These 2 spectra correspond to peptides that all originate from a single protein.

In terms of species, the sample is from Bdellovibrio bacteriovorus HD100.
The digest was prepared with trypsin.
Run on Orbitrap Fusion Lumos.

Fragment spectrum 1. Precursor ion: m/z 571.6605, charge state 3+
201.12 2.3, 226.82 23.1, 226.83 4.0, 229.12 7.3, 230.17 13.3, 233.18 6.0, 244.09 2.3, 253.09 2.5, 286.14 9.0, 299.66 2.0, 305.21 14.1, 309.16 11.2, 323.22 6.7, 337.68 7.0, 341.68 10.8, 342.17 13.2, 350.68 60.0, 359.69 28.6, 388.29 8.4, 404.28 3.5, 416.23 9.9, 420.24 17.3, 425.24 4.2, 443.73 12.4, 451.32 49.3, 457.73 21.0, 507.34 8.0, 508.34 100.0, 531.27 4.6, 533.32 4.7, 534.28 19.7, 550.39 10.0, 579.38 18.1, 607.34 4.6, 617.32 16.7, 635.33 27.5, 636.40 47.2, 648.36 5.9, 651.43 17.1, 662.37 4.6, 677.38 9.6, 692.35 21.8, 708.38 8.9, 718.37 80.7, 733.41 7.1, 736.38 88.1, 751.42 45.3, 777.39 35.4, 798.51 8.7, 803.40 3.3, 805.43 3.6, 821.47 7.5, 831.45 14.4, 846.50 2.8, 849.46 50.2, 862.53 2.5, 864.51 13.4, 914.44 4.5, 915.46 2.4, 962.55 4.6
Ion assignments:
y1+ 451.32
y2+ 508.34
y3+ 579.38
y4+ 636.40
y5+ 751.42
y6+ 864.51
b1+ 420.24
b2+ 534.28
b3+ 635.33
b4+ 736.38
b5+ 849.46
b6+ 962.55
y5-H2O+ 733.41
y6-H2O+ 846.50
b3-H2O+ 617.32
b4-H2O+ 718.37
b5-H2O+ 831.45
a3+ 607.34
a5+ 821.47
internal ID-CO 201.12
internal ID 229.12
internal DGA 244.09
internal IDG 286.14
intact tag 305.21
Possible peptides: {"(+304.21)-DNTTIIDGAGK(+304.21)": "99%"}

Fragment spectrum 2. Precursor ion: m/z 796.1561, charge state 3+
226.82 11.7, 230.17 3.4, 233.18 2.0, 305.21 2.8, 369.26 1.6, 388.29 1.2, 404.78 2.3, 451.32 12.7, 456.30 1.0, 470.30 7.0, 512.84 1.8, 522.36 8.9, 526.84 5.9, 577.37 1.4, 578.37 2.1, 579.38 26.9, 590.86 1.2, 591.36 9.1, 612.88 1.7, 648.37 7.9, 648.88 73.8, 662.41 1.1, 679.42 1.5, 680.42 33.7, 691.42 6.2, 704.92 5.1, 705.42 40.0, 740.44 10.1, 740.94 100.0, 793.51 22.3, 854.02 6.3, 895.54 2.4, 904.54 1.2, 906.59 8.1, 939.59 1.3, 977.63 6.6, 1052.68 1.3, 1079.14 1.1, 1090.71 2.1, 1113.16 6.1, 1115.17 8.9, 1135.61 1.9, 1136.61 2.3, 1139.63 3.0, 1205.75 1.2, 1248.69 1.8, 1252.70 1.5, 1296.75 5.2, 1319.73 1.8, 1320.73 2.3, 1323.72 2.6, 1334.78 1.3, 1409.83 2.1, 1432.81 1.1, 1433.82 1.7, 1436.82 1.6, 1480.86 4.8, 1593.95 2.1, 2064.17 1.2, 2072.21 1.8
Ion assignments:
y1+ 451.32
y2+ 522.36
y3+ 579.38
y4+ 680.42
y5+ 793.51
y6+ 906.59
y7+ 977.63
y8+ 1090.71
y9+ 1205.75
y10+ 1334.78
b1++ 369.26
b2++ 404.78
b3+ 939.59
b3++ 470.30
b4+ 1052.68
b4++ 526.84
b5++ 591.36
b6+ 1296.75
b6++ 648.88
b7+ 1409.83
b7++ 705.42
b8+ 1480.86
b8++ 740.94
b9+ 1593.95
b10++ 854.02
b11++ 904.54
y4-H2O+ 662.41
b11-H2O++ 895.54
intact tag 305.21
Possible peptides: {"(+304.21)-K(+304.21)AMLEDIAILTGAK(+304.21)": "99%"}

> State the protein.
Chaperonin GroEL (groEL, Q6MRI1).

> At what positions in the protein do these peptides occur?
KAMLEDIAILTGAK (285-298), DNTTIIDGAGK (327-337).

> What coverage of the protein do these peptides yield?
25 of 546 residues; coverage 5%.